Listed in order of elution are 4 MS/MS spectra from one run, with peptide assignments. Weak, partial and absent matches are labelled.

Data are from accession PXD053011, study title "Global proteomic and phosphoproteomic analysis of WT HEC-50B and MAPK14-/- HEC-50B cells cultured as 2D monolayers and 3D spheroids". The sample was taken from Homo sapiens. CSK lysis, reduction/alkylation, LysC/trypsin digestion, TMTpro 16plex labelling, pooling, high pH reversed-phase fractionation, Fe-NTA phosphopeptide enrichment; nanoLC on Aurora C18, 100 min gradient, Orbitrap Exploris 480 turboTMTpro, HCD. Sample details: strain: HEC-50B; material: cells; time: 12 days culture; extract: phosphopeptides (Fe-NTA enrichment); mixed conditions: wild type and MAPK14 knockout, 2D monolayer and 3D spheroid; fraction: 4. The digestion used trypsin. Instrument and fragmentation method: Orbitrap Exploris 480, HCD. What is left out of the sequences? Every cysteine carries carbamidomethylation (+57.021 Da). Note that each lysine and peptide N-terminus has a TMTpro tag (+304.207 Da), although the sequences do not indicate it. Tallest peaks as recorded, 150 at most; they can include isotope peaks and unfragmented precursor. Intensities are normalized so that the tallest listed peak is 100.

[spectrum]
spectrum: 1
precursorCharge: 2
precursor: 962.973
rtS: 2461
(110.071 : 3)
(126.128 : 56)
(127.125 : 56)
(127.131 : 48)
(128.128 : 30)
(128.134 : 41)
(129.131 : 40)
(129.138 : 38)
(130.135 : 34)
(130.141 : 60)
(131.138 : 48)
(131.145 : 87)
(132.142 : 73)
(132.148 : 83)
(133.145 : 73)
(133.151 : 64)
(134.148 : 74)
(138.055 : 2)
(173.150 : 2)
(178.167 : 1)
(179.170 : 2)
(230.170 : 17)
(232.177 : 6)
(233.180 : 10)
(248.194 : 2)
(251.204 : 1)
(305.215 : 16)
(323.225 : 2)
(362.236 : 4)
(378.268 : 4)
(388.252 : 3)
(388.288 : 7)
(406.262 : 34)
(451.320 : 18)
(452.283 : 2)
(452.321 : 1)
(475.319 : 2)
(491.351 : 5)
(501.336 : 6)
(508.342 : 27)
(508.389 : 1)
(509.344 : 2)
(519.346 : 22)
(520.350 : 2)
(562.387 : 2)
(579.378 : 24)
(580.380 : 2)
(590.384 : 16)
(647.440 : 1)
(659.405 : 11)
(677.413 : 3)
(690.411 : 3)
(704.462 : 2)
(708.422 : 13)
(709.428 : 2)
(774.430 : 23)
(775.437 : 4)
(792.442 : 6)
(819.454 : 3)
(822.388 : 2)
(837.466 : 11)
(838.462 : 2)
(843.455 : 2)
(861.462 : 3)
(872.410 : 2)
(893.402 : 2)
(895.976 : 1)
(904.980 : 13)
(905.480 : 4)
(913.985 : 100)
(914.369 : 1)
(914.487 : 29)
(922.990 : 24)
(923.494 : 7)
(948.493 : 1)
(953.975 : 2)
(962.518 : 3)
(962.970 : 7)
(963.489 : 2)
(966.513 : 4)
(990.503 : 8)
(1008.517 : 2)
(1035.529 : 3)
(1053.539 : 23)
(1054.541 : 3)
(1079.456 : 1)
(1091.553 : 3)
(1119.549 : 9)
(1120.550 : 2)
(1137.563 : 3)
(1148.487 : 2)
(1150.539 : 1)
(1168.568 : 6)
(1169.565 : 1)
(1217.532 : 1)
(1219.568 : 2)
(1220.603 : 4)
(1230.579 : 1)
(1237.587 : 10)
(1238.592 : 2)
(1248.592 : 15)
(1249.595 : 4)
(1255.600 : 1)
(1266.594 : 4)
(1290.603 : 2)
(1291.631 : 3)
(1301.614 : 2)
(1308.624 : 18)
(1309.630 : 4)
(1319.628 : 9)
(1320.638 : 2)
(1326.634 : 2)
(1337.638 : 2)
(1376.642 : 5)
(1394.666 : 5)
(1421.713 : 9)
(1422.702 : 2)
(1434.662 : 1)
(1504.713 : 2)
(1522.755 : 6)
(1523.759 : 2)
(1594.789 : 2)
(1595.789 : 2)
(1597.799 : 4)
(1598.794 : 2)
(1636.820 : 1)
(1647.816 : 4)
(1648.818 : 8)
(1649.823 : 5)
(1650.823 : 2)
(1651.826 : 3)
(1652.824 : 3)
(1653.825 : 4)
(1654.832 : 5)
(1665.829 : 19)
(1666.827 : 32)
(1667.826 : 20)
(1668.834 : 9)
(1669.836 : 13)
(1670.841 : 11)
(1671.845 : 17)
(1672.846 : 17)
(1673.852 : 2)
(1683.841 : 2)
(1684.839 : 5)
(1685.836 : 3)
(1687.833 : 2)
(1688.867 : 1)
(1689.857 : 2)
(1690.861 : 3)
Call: TIAS(+79.97)DSEEEAGK, probability 0.90; TIASDS(+79.97)EEEAGK, probability 0.10
Same sequence; the site is what is uncertain.
Peaks accounted for under the best match: prec-H3PO4(2+) 913.985, tag reporter 131.145, tag reporter 132.148, tag reporter 134.148, tag reporter 132.142, tag reporter 133.145, tag reporter 133.151, tag reporter 130.141, tag reporter 126.128, tag reporter 127.125, tag reporter 131.138, tag reporter 127.131, tag reporter 128.134, tag reporter 129.131, tag reporter 129.138, b_1 406.262, tag reporter 130.135, tag reporter 128.128, prec-H3PO4(2+) M+1 914.487, y_2 508.342, y_3 579.378, y_7 1053.539, b_5-H3PO4 774.430, b_2 519.346, y_1 451.320, y_10-H3PO4 1308.624, cleaved tag 305.215, b_3 590.384, b_9-H3PO4 1248.592, y_4 708.422, y_5 837.466, b_4-H3PO4 659.405, y_9-H3PO4 1237.587, b_8-H3PO4 1119.549, b_10-H3PO4 1319.628, y_11-H3PO4 1421.713, b_7-H3PO4 990.503, prec(2+) 962.970, y_8 1168.568, b_2-H2O 501.336, a_2 491.351, b_11-H3PO4 1376.642, y_10-H3PO4 M+1 1309.630, a_1 378.268, y_6 966.513, b_5-H3PO4 M+1 775.437, b_9-H3PO4 M+1 1249.595, y_7 M+1 1054.541, b_6-H3PO4 861.462, y_7-H2O 1035.529, y_4-H2O 690.411, y_5-H2O 819.454, b_10-H3PO4 M+1 1320.638, b_5 872.410, prec-H2O(2+) 953.975, y_5 M+1 838.462, y_3 M+1 580.380, y_2 M+1 509.344, b_2 M+1 520.350, b_8-H3PO4 M+1 1120.550, a_3 562.387, y_9-H3PO4 M+1 1238.592, y_4 M+1 709.428, y_1 M+1 452.321, y_8 M+1 1169.565, b_8 1217.532, y_6-H2O 948.493

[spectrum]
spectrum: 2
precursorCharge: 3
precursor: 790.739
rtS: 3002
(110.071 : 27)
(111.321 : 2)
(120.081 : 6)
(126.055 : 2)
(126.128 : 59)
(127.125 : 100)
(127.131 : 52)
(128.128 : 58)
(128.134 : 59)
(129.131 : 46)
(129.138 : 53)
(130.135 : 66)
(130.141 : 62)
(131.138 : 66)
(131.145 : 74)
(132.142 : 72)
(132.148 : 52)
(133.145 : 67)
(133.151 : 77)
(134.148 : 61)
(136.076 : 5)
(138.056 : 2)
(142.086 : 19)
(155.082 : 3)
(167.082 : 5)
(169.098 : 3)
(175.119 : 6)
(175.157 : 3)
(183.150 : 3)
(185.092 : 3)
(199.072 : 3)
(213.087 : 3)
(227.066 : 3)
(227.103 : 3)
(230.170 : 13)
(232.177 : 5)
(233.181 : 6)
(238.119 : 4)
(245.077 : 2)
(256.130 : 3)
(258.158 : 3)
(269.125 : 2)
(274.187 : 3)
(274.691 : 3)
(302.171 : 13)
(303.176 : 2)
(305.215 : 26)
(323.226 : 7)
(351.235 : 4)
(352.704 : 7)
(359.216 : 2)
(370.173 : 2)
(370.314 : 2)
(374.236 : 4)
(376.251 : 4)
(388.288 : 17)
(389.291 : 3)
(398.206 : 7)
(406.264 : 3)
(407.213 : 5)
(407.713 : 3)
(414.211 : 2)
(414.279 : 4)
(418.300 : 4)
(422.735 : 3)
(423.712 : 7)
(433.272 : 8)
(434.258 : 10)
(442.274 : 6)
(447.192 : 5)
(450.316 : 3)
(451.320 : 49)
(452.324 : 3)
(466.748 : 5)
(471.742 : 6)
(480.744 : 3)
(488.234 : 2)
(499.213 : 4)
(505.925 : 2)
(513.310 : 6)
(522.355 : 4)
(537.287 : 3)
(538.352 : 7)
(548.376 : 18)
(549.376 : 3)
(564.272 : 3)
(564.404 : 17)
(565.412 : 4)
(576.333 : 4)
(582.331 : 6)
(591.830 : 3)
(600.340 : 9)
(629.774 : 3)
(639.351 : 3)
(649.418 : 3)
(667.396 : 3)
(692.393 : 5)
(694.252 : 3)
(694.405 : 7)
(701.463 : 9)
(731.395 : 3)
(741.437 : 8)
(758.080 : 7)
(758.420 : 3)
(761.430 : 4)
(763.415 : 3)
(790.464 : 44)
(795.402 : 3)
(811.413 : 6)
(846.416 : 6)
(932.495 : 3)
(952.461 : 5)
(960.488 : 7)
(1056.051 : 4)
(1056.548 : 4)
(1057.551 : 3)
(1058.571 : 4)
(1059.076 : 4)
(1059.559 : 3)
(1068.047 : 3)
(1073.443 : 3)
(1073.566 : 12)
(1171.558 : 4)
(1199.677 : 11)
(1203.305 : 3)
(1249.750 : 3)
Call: HAS(+79.97)SGSFLPSANEHLK, probability 0.75; HASS(+79.97)GSFLPSANEHLK, probability 0.15; HASSGS(+79.97)FLPSANEHLK, probability 0.10
Same sequence; the site is what is uncertain.
Peaks accounted for under the best match: tag reporter 127.125, tag reporter 133.151, tag reporter 131.145, tag reporter 132.142, tag reporter 133.145, tag reporter 130.135, tag reporter 131.138, tag reporter 130.141, tag reporter 134.148, tag reporter 128.134, tag reporter 126.128, tag reporter 128.128, tag reporter 129.138, tag reporter 127.131, tag reporter 132.148, y_1 451.320, tag reporter 129.131, imm(H) 110.071, cleaved tag 305.215, y_2 564.404, b_8-H3PO4 1073.566, y_8 1199.677, y_8(2+) 600.340, y_3 701.463, prec-H3PO4(3+) 758.080, b_7-H3PO4 960.488, b_3-H3PO4 582.331, imm(F) 120.081, b_1 442.274, b_2 513.310, b_6-H2O(2+) 447.192, b_6-H3PO4(2+) 407.213, y_3(2+) 351.235, a_1 414.279, PSA-H2O internal 238.119, PSANE internal 499.213, y_2 M+1 565.412, b_8 1171.558, prec-H3PO4(3+) M+1 758.420, y_1 M+1 452.324, b_7-H3PO4(2+) 480.744, b_8-H3PO4(2+) 537.287, PSA internal 256.130, b_6-H3PO4(2+) M+1 407.713, y_8-NH3(2+) 591.830, PSAN internal 370.173

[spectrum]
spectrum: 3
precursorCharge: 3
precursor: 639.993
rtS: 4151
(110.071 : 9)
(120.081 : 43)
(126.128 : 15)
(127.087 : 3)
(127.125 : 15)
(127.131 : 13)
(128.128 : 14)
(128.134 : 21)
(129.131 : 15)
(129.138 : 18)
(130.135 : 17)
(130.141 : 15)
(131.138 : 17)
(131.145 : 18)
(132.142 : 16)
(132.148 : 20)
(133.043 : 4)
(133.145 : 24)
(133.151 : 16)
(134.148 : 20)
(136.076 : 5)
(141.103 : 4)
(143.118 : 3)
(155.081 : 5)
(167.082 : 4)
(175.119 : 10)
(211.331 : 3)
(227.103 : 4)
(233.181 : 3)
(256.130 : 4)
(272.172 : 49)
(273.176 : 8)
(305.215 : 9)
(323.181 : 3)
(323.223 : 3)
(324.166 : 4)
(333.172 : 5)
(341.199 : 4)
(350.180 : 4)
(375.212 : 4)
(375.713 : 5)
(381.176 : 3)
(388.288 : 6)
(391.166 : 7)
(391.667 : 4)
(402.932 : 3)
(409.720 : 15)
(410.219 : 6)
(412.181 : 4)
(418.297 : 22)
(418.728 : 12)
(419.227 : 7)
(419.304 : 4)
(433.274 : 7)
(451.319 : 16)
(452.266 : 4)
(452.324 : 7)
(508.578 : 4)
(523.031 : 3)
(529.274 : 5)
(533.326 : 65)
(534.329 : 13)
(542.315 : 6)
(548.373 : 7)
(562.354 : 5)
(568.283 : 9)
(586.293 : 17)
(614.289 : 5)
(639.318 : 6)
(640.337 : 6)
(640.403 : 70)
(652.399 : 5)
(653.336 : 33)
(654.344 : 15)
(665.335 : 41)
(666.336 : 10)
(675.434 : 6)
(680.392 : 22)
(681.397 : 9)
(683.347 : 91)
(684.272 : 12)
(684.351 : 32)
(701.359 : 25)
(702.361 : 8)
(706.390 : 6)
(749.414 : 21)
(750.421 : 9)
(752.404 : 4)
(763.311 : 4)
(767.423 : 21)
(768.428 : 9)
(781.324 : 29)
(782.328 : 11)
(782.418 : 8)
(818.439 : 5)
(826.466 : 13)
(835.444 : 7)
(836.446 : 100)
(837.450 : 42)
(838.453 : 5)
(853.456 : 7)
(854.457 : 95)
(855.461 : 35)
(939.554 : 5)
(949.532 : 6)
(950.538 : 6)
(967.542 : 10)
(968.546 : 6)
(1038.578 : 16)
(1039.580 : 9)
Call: IDFSSIAVPGTSS(+79.97)PR, probability 0.95
Peaks accounted for: b_5-H2O 836.446, b_5 854.457, y_7-H3PO4 683.347, b_2 533.326, y_2 272.172, imm(F) 120.081, b_5-H2O M+1 837.450, b_5 M+1 855.461, y_7-H3PO4 M+1 684.351, y_7 781.324, tag reporter 133.145, b_3 680.392, b_1 418.297, b_4-H2O 749.414, b_4 767.423, tag reporter 128.134, tag reporter 132.148, tag reporter 134.148, tag reporter 129.138, tag reporter 131.145, tag reporter 131.138, y_6-H3PO4 586.293, tag reporter 130.135, b_7 1038.578, tag reporter 132.142, tag reporter 133.151, tag reporter 130.141, tag reporter 126.128, tag reporter 129.131, tag reporter 127.125, tag reporter 128.128, tag reporter 127.131, b_2 M+1 534.329, a_5 826.466, y_6 684.272, y_7 M+1 782.328, y_1 175.119, b_6 967.542, b_3 M+1 681.397, b_4 M+1 768.428, b_7 M+1 1039.580, cleaved tag 305.215, b_4-H2O M+1 750.421, y_8-H3PO4 782.418, y_2 M+1 273.176, y_7(2+) 391.166, y_9-H3PO4 853.456, b_6 M+1 968.546, b_6-H2O 949.532, b_6-H2O M+1 950.538, a_6 939.554, b_5-H2O M+2 838.453, y_5-H3PO4 529.274, a_3 652.399, PG internal 155.081, y_7-H2O 763.311, y_7(2+) M+1 391.667, b_1 M+1 419.304, PGT internal 256.130, PG-CO internal 127.087

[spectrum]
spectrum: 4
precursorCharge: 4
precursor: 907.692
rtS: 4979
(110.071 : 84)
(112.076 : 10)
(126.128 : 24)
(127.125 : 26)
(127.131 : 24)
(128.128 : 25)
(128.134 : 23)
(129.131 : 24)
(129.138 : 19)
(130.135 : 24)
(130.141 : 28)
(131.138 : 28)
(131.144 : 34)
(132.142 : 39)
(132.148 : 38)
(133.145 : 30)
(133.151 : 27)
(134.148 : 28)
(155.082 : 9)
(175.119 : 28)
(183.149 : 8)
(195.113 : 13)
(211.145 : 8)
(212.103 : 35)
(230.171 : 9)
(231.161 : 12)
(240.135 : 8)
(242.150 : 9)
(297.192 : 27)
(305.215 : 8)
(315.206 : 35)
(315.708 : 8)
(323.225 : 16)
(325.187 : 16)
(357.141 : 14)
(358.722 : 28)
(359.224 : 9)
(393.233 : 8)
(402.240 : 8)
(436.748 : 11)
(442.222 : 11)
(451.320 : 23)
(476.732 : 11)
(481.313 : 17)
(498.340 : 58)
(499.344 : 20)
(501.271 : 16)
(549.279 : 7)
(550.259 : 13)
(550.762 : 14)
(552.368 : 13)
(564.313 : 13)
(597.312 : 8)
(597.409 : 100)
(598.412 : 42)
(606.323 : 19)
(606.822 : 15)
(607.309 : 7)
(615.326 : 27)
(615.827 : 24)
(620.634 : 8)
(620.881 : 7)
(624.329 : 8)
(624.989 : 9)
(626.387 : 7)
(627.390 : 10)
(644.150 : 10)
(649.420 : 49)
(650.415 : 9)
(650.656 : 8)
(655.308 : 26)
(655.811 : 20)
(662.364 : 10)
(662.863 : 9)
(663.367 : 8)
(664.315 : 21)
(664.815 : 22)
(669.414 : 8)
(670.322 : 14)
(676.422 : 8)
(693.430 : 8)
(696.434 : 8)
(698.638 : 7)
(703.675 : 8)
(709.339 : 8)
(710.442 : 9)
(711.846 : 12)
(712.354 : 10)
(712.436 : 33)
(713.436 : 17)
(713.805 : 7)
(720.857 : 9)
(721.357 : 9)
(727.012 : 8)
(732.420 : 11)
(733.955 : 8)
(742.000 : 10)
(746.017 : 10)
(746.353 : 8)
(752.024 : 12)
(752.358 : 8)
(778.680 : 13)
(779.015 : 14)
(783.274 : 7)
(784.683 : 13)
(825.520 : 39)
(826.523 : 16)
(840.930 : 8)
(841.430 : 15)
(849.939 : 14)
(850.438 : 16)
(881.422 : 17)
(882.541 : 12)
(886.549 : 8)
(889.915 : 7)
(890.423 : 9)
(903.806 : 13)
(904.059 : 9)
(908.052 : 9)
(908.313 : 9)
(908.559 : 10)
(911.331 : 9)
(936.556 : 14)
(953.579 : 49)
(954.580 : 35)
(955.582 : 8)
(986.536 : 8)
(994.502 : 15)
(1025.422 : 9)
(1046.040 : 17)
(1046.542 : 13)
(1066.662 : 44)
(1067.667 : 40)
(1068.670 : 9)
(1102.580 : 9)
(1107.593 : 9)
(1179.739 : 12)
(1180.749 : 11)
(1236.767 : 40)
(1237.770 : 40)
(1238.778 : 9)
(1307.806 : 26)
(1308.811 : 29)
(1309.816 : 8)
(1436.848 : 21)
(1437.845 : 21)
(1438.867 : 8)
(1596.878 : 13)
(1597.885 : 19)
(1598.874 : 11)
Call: RVS(+79.97)SS(+79.97)SELDLPSGDHCEAGLLQLDVPLLR, probability 0.40; RVS(+79.97)SSS(+79.97)ELDLPSGDHCEAGLLQLDVPLLR, probability 0.40; RVSS(+79.97)S(+79.97)SELDLPSGDHCEAGLLQLDVPLLR, probability 0.05; RVS(+79.97)S(+79.97)SSELDLPSGDHCEAGLLQLDVPLLR, probability 0.05
Same sequence; the site is what is uncertain.
Peaks accounted for under the best match: y_5 597.409, imm(H) 110.071, y_4 498.340, y_8 953.579, y_9 1066.662, y_5 M+1 598.412, y_11 M+1 1237.770, y_11 1236.767, y_9 M+1 1067.667, tag reporter 132.142, y_7 825.520, tag reporter 132.148, y_8 M+1 954.580, b_3-H3PO4(2+) 315.206, tag reporter 131.144, y_6 712.436, tag reporter 133.145, y_12 M+1 1308.811, tag reporter 134.148, tag reporter 131.138, b_4-H3PO4(2+) 358.722, tag reporter 130.141, y_1 175.119, tag reporter 133.151, y_12 1307.806, tag reporter 127.125, tag reporter 128.128, tag reporter 127.131, tag reporter 130.135, tag reporter 129.131, tag reporter 126.128, tag reporter 128.134, b_9-H3PO4(2+) M+1 664.815, y_13 1436.848, y_13 M+1 1437.845, b_9-H3PO4(2+) 664.315, y_4 M+1 499.344, tag reporter 129.138, y_14 M+1 1597.885, y_6 M+1 713.436, y_4-NH3 481.313, y_7 M+1 826.523, PSGD internal 357.141, y_8-NH3 936.556, b_7-H3PO4(2+) M+1 550.762, b_7-H3PO4(2+) 550.259, y_14 1596.878, y_10 1179.739, b_1(2+) 231.161, y_10 M+1 1180.749, b_5-H3PO4(2+) 442.222, b_10-H3PO4(2+) 720.857, y_9 M+2 1068.670, b_4-H3PO4(2+) M+1 359.224, LQ internal 242.150, b_10-H3PO4(2+) M+1 721.357, y_11 M+2 1238.778, y_8 M+2 955.582, LP internal 211.145, y_12 M+2 1309.816, LP-CO internal 183.149, b_3-H3PO4(2+) M+1 315.708, cleaved tag 305.215